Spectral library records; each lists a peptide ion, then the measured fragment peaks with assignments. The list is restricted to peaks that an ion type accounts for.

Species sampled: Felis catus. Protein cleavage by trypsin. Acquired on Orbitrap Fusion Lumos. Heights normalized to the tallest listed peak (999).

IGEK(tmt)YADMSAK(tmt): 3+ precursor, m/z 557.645
104.053 74 imm(M)
136.075 368 imm(Y)
143.118 59 a2
171.113 121 b2
187.071 58 int GE
207.113 70 int YA-CO
219.079 62 int MS
230.170 605 intact tag
235.107 70 int YA
350.134 112 int YAD
376.276 523 y1
447.313 566 y2
487.307 107 int EK(tmt)
493.333 67 int K(tmt)Y-CO
494.766 49 b7-H2O 2+
516.336 75 y3-H2O
521.329 66 int K(tmt)Y
534.345 999 y3
544.329 598 int GEK(tmt)
592.365 60 int K(tmt)YA
629.421 51 a4
657.413 182 b4
665.386 453 y4
686.390 61 y8 2+
707.393 232 int GEK(tmt)Y
750.909 60 y9 2+
779.421 330 y10 2+
780.412 759 y5
820.477 54 b5
851.449 297 y6
1006.537 125 b7
1014.515 63 y7
Est. probability: 0.99

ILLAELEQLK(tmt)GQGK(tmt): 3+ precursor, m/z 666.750
101.071 80 imm(Q)
185.128 127 int LA
199.180 507 a2
201.087 86 int AE
215.139 85 int EL-CO
227.175 689 b2
230.170 487 intact tag
243.133 92 int EL
258.107 67 int EQ
298.212 66 int LLA
314.171 248 int LAE
340.260 237 b3
376.276 171 y1
427.256 122 int LLAE
433.297 314 y2
488.322 552 y5 2+
540.339 83 b5
544.864 424 y6 2+
599.413 75 int QLK(tmt)
600.380 65 y7-NH3 2+
608.893 206 y7 2+
618.378 539 y4
673.414 815 y8 2+
729.957 585 y9 2+
785.469 173 y10-H2O 2+
794.478 529 y10 2+
821.479 113 y11-NH3 2+
829.996 999 y11 2+
886.538 636 y12 2+
943.080 100 y13 2+
975.641 110 y5
Est. probability: 0.99